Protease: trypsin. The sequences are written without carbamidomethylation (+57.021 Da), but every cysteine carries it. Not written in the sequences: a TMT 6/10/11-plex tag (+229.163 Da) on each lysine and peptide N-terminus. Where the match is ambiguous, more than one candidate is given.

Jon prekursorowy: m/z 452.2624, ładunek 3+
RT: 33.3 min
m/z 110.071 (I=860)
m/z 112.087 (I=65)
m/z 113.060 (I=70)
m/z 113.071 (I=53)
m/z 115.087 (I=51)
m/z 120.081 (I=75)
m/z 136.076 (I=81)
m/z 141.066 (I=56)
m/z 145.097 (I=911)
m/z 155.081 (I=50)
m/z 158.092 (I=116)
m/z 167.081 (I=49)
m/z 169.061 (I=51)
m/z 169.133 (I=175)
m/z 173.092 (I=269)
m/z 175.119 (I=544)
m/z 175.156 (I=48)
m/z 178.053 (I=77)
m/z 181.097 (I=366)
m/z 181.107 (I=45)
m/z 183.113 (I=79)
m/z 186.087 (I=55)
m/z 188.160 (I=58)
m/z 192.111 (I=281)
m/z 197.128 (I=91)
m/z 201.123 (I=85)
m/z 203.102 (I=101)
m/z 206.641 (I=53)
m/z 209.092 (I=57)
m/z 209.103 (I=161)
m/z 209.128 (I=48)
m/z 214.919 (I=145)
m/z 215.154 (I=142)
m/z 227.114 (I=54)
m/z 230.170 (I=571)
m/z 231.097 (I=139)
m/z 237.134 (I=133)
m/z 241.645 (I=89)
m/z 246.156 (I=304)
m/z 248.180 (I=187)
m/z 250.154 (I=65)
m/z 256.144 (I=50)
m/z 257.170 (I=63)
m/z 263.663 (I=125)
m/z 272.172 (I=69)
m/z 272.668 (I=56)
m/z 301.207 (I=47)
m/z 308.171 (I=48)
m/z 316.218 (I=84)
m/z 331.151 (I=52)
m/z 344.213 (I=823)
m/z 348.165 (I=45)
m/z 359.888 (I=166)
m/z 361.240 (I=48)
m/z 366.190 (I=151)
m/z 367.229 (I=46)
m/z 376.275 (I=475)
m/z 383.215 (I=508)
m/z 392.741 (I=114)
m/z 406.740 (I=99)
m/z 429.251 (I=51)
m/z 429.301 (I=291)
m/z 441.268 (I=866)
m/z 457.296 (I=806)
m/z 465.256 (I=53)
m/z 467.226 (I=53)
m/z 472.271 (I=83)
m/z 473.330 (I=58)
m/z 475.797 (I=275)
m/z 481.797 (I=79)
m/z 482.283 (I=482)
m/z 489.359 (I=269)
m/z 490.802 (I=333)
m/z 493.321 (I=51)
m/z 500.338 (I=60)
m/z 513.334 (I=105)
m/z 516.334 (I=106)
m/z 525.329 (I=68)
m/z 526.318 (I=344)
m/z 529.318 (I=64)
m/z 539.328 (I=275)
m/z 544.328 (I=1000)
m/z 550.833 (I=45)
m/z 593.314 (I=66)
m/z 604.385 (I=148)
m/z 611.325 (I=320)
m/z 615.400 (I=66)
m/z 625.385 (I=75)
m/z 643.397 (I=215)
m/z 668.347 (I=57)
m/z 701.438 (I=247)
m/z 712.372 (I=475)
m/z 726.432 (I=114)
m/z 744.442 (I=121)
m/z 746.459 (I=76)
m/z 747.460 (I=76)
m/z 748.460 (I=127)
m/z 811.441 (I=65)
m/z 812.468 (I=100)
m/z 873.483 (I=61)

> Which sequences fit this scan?
NISVTEVHAR (confidence 90%)

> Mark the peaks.
110.071 H immonium | 112.087 R-NH3 immonium | 158.092 y1-NH3 | 175.119 y1 | 181.107 internal-HA-CO | 183.113 internal-IS-H2O | 192.111 y3(2+) | 201.123 internal-IS | 203.102 internal-TE-CO | 209.103 internal-HA | 230.170 cleaved tag | 231.097 internal-TE | 237.134 internal-VH | 241.645 y4(2+) | 246.156 y2 | 308.171 internal-VHA | 316.218 a1 | 344.213 b1 | 366.190 y3-NH3 | 383.215 y3 | 429.301 a2 | 457.296 b2 | 465.256 y4-NH3 | 467.226 internal-TEVH | 482.283 y4 | 516.334 a3 | 526.318 b3-H2O | 544.328 b3 | 593.314 y5-H2O | 611.325 y5 | 615.400 a4 | 625.385 b4-H2O | 643.397 b4 | 712.372 y6 | 726.432 b5-H2O | 744.442 b5 | 811.441 y7 | 873.483 b6